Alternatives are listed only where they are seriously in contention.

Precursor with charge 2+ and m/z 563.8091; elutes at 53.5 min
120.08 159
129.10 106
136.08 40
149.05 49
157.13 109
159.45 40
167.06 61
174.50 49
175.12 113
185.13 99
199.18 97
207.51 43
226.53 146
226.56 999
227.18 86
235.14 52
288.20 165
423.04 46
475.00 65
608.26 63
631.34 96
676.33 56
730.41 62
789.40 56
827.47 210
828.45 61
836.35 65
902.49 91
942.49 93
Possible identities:
* LADPVEVDIR, 0.99
Chemical formula: C49H83N13O17 | Calculated monoisotopic mass: 1125.6030 Da | Share of listed intensity explained: 28% | Backbone bonds with an ion: 6 of 9 | Protein: Nuclear pore complex protein NUP96 C-terminal domain-containing protein (FOMPIDRAFT_1118865, S8EC92) | Residues: 328-337
Peak identities:
m/z 175.12: y1 +R
m/z 288.20: y2 +I
m/z 631.34: y5 +EVD
m/z 730.41: y6 +V
m/z 827.47: y7 +P
m/z 942.49: y8 +D
m/z 185.13: b2 +LA
m/z 157.13: a2

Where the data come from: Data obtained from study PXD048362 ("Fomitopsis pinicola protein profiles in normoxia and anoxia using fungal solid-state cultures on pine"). Sampled organism(s): Fomitopsis pinicola. The peptides come from proteins digested with trypsin. Instrument | Orbitrap Exploris 480.